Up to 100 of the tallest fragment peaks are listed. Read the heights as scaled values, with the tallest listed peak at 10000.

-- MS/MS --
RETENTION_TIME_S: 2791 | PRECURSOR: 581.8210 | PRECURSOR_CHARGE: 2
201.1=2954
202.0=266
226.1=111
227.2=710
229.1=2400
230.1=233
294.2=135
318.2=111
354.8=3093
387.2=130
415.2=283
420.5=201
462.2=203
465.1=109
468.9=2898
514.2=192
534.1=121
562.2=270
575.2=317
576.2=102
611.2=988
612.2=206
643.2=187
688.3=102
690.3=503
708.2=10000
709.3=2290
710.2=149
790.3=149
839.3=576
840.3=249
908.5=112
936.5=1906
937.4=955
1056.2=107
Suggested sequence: LIPMPPGYFK
ID confidence: 0.99
Modified residues: none
Chemical formula: C58H87N11O12S
Intensity explained: 75%
Bonds covered: 5 of 9
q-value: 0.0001
Species: Bacillus subtilis
Stretches of unproven order: G7-K10
Assignments: b2 = 227.2 | y6^2+ = 354.8 | y7^2+ = 420.5 | y8^2+ = 468.9 | y4 = 514.2 | y5 = 611.2 | y5 M+1 = 612.2 | b7-18 = 688.3 | y6-18 = 690.3 | y6 = 708.2 | y6 M+1 = 709.3 | y7 = 839.3 | y7 M+1 = 840.3 | y8 = 936.5 | y8 M+1 = 937.4

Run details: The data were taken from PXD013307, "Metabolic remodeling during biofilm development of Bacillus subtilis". The biological material was derived from Bacillus subtilis subsp. subtilis NCIB 3610 = ATCC 6051 = DSM 10. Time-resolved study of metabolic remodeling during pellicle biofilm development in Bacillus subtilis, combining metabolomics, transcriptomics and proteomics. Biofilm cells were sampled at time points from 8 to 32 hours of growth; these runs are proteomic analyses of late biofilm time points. Proteolysis was carried out with trypsin. Fragmentation used: HCD. Fragment m/z values are accurate only to about 0.5.